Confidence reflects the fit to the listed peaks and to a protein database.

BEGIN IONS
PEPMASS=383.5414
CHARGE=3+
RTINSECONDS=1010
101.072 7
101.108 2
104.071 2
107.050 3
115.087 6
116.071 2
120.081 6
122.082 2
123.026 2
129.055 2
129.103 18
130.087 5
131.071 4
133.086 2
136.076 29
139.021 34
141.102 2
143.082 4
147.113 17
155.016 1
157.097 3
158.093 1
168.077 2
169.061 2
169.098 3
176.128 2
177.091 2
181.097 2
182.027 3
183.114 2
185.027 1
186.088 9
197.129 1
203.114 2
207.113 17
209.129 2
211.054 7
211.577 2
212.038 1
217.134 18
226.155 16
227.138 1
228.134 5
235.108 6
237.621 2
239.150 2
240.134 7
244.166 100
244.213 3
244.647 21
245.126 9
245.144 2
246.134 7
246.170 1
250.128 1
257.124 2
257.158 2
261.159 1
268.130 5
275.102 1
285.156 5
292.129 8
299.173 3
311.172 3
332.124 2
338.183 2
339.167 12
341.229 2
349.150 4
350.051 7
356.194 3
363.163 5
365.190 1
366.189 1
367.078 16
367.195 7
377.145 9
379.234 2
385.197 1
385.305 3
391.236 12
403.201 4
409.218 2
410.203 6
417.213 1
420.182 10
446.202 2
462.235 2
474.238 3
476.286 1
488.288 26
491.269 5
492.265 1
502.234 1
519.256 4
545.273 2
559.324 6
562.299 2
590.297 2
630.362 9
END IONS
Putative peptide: AYQGVAAPFPK
How sure: high
Molecular formula: C55H81N13O14
Precursor mass error: -0.2 ppm
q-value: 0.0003
Neutral mass: 1147.602 Da
Peak labels: 244.166 = y2, 136.076 = Y immonium, 488.288 = y4, 244.647 = y4++, 129.103 = y1-H2O, 207.113 = a2, 147.113 = y1, 226.155 = y2-H2O, 391.236 = y3, 186.088 = int. QG, 630.362 = y6, 292.129 = int. YQ, 101.072 = Q immonium, 240.134 = int. AAP, 559.324 = y5, 235.108 = b2, 120.081 = F immonium, 115.087 = int. AA-CO, 363.163 = b3, 228.134 = int. GVA, 285.156 = int. QGV, 130.087 = y1-NH3, 519.256 = b5, 349.150 = int. YQG, 143.082 = int. AA, 356.194 = int. QGVA, 299.173 = int. GVAA, 169.098 = int. AP, 157.097 = int. GV, 141.102 = int. AP-CO, 590.297 = b6, 101.108 = K immonium, 562.299 = a6, 502.234 = b5-NH3, 227.138 = y2-NH3, 158.093 = int. QG-CO

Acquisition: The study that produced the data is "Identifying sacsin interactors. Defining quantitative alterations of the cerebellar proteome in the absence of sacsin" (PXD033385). Species in the dataset: Homo sapiens and Mus musculus. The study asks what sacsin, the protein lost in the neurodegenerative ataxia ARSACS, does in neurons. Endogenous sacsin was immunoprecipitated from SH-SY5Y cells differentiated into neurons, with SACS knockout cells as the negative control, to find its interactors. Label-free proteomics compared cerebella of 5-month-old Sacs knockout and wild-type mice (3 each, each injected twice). Sample details: strain: SH-SY5Y; material: SH-SY5Y cells differentiated into neurons; genotype: wild type; treatment: anti-sacsin immunoprecipitation; extract: sacsin immunoprecipitation eluate; method: Q Exactive HF. Proteolysis: trypsin. Ion dissociation was performed by HCD.